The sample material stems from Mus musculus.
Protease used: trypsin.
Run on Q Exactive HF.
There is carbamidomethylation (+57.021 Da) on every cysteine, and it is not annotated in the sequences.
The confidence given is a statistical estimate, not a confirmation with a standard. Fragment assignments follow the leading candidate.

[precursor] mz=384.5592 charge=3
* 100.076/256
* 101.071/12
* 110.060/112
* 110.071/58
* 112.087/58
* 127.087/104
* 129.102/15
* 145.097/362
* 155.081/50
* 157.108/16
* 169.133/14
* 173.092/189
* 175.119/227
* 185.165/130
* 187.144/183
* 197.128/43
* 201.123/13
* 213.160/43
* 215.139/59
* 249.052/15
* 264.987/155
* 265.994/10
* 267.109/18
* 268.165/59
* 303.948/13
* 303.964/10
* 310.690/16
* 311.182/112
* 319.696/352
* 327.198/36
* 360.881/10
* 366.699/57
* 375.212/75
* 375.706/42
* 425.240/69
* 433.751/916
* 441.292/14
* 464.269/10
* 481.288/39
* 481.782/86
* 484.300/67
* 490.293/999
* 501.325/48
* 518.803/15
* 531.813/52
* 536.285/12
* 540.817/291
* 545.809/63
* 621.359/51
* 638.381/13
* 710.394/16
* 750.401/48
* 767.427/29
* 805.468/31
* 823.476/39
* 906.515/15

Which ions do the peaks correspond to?
490.293 [y8++] | 433.751 [y7++] | 145.097 [a2] | 319.696 [y5++] | 540.817 [y9++] | 175.119 [y1] | 173.092 [b2] | 187.144 [internal-TL-CO] | 185.165 [internal-LV-CO] | 311.182 [y5-NH3++] | 481.782 [y8-NH3++] | 375.212 [y6-H2O++] | 425.240 [y7-NH3++] | 484.300 [y4-NH3] | 215.139 [internal-TL] | 268.165 [b3-H2O] | 112.087 [imm(R-NH3)] | 110.071 [imm(H)] | 531.813 [y9-H2O++] | 621.359 [y5-NH3] | 155.081 [b2-H2O] | 750.401 [y6-NH3] | 501.325 [y4] | 213.160 [internal-LV] | 197.128 [internal-TL-H2O] | 375.706 [y6-NH3++] | 481.288 [y8-H2O++] | 327.198 [y8+++] | 767.427 [y6] | 267.109 [internal-EH] | 157.108 [y1-H2O] | 638.381 [y5] | 360.881 [y9+++] | 464.269 [internal-HGIR]

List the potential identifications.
{"ATLVEHGIRR": "high, 99%"}